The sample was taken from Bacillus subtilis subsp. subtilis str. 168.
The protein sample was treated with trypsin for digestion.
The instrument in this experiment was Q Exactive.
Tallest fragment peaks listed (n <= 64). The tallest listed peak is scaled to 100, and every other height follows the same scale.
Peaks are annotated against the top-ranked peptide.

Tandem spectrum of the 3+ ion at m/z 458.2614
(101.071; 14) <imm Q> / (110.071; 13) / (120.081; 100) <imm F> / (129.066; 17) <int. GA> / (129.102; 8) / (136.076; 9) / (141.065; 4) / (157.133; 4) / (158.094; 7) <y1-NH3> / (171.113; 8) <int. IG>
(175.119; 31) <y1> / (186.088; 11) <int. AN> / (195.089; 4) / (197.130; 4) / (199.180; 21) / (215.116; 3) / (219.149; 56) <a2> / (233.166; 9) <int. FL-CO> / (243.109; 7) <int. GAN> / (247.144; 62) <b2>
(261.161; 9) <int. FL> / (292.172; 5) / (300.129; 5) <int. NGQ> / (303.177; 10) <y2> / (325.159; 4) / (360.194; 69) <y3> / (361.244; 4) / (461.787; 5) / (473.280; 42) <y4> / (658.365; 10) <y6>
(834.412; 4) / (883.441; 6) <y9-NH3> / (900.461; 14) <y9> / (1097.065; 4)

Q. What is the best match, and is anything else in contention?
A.
- VFLIGANGQIGQR - 99%

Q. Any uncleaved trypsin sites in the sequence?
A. Missed cleavages: none.